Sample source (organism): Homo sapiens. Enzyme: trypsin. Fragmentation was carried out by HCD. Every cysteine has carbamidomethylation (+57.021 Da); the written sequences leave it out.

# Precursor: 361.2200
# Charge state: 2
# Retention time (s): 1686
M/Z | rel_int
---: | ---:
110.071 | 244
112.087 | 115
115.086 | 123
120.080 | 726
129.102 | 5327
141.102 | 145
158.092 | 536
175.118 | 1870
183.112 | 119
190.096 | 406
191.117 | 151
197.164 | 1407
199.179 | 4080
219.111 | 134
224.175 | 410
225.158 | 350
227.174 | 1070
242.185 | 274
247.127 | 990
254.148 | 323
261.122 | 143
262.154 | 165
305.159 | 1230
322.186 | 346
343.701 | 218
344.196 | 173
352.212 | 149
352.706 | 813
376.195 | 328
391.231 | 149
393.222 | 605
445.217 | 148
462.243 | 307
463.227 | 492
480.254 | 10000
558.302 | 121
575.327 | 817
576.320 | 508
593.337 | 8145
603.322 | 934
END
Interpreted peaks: immonium R-NH3 at 112.09, immonium F at 120.08, y1-NH3 at 158.09, y1 at 175.12, AF-CO internal at 191.12, AF internal at 219.11, b2-H2O at 224.18, b2-NH3 at 225.16, b2 at 242.19, y2-NH3 at 305.16, y2 at 322.19, prec-H2O++ at 352.21, prec-NH3++ at 352.71, y3-NH3 at 376.20, y3 at 393.22, y4-H2O at 462.24, y4-NH3 at 463.23, y4 at 480.25, y5-H2O at 575.33, y5 at 593.34
Peptide: KLSAFR
Posterior probability: 0.99
Modifications: none; Molecular formula: C33H56N10O8; Calculated mass: 720.4283 Da; Error: -3.9 ppm; Intensity explained: 62%; Cleavages seen: 5 of 5; Source protein: Pyrroline-5-carboxylate reductase 1, mitochondrial (PYCR1, P32322); Organism: Homo sapiens; Measured neutral mass: 720.425 Da